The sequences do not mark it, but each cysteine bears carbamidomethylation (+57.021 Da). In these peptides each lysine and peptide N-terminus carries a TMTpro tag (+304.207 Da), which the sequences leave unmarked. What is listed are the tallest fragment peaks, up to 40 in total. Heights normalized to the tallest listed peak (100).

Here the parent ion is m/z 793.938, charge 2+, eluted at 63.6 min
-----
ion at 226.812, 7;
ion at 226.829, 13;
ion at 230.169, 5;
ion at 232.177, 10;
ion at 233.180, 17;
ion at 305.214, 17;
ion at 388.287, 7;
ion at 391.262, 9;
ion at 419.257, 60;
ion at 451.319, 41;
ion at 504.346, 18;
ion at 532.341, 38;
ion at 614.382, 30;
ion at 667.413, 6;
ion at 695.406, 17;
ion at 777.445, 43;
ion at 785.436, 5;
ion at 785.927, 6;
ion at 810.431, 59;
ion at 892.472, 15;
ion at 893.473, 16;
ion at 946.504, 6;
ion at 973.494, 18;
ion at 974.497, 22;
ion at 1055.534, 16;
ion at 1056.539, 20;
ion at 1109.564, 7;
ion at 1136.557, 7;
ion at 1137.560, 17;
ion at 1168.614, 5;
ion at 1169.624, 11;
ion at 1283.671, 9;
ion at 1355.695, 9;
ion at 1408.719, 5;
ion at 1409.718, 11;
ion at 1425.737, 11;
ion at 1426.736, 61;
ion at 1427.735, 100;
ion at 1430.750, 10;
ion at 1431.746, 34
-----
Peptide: NIYDYYK (prob. 0.99)
PTMs: only the fixed ones
Molecular formula: C63[13C]14H113N11[15N]4O20
Calculated monoisotopic mass: 1585.8637 Da
Share of listed intensity explained: 56%
Cleavages seen: 6 of 6
Observed mass: 1585.861 Da
Ions assigned: tag ion (305.21); a1 (391.26); b1 (419.26); y1 (451.32); a2 (504.35); b2 (532.34); y2 (614.38); a3 (667.41); b3 (695.41); y3 (777.45); b4 (810.43); y4 (892.47); y4 isotope (893.47); b5 (973.49); b5 isotope (974.50); y5 (1055.53); y5 isotope (1056.54); b6 (1136.56); y6 (1168.61)

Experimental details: Cleavage enzyme: trypsin. Instrument | Orbitrap Fusion Lumos.